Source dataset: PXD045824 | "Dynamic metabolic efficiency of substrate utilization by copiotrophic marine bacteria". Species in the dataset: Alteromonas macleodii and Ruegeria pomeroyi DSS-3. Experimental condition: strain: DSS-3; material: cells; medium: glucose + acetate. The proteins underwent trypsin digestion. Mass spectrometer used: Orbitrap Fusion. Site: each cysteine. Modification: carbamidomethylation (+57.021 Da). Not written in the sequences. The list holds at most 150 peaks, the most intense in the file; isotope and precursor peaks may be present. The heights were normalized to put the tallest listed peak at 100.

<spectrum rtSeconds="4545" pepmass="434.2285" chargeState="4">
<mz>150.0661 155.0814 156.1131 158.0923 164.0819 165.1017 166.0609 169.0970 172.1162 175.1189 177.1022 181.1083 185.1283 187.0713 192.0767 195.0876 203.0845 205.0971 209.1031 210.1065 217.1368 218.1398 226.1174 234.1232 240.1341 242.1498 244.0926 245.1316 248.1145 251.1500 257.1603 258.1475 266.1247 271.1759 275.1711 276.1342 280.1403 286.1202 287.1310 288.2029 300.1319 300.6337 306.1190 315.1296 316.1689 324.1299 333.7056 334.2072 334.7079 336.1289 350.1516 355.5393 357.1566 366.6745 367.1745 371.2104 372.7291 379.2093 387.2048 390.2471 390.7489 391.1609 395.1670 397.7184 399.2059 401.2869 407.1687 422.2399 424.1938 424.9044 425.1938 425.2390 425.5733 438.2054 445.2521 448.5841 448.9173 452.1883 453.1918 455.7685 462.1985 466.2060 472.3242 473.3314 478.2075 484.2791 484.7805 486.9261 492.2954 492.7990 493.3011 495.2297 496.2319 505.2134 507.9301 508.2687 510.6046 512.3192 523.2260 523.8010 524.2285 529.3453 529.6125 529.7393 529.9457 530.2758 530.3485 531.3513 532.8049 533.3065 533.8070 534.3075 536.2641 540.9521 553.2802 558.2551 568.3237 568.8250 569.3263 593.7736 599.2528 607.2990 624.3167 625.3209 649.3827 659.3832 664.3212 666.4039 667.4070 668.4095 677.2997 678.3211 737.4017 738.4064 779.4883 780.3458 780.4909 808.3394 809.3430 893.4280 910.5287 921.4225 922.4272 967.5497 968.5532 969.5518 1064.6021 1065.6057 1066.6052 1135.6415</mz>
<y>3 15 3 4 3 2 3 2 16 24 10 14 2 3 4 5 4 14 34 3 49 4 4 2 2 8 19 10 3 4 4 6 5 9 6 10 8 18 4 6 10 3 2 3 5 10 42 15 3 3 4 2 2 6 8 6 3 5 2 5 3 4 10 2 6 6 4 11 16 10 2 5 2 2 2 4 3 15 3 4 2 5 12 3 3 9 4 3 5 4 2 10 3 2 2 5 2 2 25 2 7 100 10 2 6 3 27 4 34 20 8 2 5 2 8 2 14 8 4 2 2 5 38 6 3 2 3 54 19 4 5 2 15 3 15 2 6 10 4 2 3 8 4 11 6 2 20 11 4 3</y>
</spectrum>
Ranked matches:
1) FGADAHAPGMLHGAILR, firm, 99%
Modified residues: none
Elemental formula: C77H120N24O20S
Theoretical neutral mass: 1732.8831 Da
Share of listed intensity explained: 69%
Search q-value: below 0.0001
Taxon: Ruegeria pomeroyi
Observed mass: 1732.885 Da
Order not fixed by the main ion series: none
Fragment assignments: internal PG 155.08 | y1-NH3+ 158.09 | internal AP 169.10 | y1+ 175.12 | a2+ 177.10 | internal AH-CO 181.11 | internal AI 185.13 | internal AD 187.07 | internal HG 195.09 | b2+ 205.10 | internal AH 209.10 | internal AH 13C 210.11 | internal ML-CO 217.14 | internal ML-CO 13C 218.14 | internal APG 226.12 | internal GAI 242.15 | internal GAD 244.09 | internal ML 245.13 | internal LH 251.15 | internal HGA 266.12 | y2-NH3+ 271.18 | b3+ 276.13 | internal AHA 280.14 | internal PGM 286.12 | y2+ 288.20 | b6++ 300.13 | b6++ 13C 300.63 | internal GADA 315.13 | internal DAH 324.13 | y6++ 333.71 | y6++ 13C 334.21 | y6++ 13C2 334.71 | y10+++ 355.54 | internal APGM 357.16 | internal LHGA 379.21 | y7++ 390.25 | y7++ 13C 390.75 | b4+ 391.16 | internal ADAH 395.17 | internal PGML 399.21 | y3+ 401.29 | y12+++ 424.90 | y12+++ 13C 425.24 | y12+++ 13C2 425.57 | y13+++ 448.58 | y13+++ 13C 448.92 | y8++ 455.77 | b5+ 462.20 | y4+ 472.32 | y4+ 13C 473.33 | b10++ 478.21 | y9++ 484.28 | y9++ 13C 484.78 | y14+++ 486.93 | y15+++ 510.60 | y5-NH3+ 512.32 | y5+ 529.35 | y16+++ 529.61 | y16+++ 13C 529.95 | y16+++ 13C2 530.28 | y10++ 532.80 | y10++ 13C 533.31 | y10++ 13C2 533.81 | y10++ 13C3 534.31 | internal PGMLH 536.26 | y11++ 568.32 | y11++ 13C 568.83 | y11++ 13C2 569.33 | b6+ 599.25 | y6-NH3+ 649.38 | y6+ 666.40 | y6+ 13C 667.41 | y6+ 13C2 668.41 | y7+ 779.49 | y7+ 13C 780.49 | y8+ 910.53 | y9+ 967.55 | y9+ 13C 968.55 | y9+ 13C2 969.55 | y10+ 1064.60 | y10+ 13C 1065.61 | y10+ 13C2 1066.61 | y11+ 1135.64